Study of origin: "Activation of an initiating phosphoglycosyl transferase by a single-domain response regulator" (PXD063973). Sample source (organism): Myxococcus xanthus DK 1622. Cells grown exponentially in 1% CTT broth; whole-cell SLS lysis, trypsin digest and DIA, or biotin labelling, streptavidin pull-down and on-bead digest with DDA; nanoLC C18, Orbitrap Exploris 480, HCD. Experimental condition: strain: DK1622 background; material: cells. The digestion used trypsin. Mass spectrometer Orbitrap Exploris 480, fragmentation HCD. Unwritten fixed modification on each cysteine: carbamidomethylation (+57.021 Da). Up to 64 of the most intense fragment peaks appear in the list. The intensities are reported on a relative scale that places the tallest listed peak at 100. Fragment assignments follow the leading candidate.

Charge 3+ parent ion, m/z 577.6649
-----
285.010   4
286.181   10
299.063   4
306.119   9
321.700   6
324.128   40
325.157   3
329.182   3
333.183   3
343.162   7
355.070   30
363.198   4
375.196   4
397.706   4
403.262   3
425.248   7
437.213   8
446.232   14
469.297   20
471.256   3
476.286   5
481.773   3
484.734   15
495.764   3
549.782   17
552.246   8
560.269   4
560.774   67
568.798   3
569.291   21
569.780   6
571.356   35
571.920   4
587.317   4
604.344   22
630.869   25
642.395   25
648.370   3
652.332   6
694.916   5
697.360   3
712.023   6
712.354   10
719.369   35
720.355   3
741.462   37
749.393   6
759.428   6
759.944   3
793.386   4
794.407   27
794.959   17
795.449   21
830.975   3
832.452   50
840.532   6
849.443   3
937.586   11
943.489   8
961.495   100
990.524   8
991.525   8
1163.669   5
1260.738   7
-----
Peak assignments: 286.181 (y_6++); 321.700 (y_7++); 325.157 (b_4-H2O+); 329.182 (AEK internal); 333.183 (b_7++); 343.162 (b_4+); 397.706 (b_8++); 403.262 (y_4+); 425.248 (PAAGK internal); 446.232 (b_9++); 469.297 (y_10++); 471.256 (b_5+); 495.764 (b_10++); 571.356 (y_6+); 630.869 (y_13++); 642.395 (y_7+); 694.916 (y_14++); 741.462 (y_8+); 759.428 (y_15++); 794.407 (b_8+); 794.959 (y_16++); 840.532 (y_9+); 937.586 (y_10+); 990.524 (b_10+); 991.525 (b_10+ isotope); 1163.669 (y_12+); 1260.738 (y_13+)
ID: AAAEKPPEPVVAPAAGKK (confidence 0.99)
Calculated monoisotopic mass: 1729.9727 Da; Explained intensity: 36%; Cleavages seen: 12 of 17; Precursor neutral mass: 1729.973 Da; Order not fixed by the main ion series: P13-A14, A15-K18
Further peaks fit a co-eluting peptide: GHEIDQLTSR, 2+, precursor 578.29. Ions: 324.128 (b_3+); 363.198 (y_3+); 437.213 (b_4+); 476.286 (y_4+); 604.344 (y_5+); 719.369 (y_6+); 793.386 (b_7+); 832.452 (y_7+); 961.495 (y_8+)